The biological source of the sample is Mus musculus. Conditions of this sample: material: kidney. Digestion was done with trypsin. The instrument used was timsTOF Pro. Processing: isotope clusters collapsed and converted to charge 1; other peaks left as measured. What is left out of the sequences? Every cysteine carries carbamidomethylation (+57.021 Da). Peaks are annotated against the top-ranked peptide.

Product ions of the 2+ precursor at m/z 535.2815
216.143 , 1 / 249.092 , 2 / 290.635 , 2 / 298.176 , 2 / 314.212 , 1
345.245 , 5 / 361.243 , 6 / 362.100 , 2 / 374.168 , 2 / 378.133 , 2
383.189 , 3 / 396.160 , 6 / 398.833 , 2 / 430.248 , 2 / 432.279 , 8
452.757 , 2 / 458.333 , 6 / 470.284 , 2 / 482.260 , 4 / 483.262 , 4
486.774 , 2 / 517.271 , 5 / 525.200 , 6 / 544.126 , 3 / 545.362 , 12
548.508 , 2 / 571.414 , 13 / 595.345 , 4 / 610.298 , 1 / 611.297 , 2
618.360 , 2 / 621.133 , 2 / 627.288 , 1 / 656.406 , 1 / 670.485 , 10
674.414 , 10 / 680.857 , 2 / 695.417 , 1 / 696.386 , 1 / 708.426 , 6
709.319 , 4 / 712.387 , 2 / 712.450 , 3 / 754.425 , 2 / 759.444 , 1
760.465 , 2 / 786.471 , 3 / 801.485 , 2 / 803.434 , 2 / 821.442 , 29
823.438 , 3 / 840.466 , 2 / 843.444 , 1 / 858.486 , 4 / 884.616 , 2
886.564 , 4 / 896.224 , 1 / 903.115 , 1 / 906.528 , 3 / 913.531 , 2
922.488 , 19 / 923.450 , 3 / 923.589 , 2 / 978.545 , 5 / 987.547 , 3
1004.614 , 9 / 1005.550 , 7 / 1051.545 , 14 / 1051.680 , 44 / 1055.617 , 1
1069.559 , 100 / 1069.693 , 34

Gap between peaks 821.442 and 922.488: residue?
Peak-to-peak difference 101.046; matches threonine (T), residue mass 101.048.

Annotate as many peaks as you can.
361.243: y2 +K(hib)K
432.279: y3 +A
545.362: y4 +L
821.442: y6 +M(ox)E
922.488: y7 +T
396.160: b3 +FTM(ox)
525.200: b4 +E
709.319: b6 +LA
923.450: b7 +K(hib)
803.434: y6-H2O
858.486: y7-CH4SO
1069.559: prec
378.133: internal TM(ox)E

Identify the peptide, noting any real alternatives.
FTM(ox)ELAK(hib)K
How sure: 0.90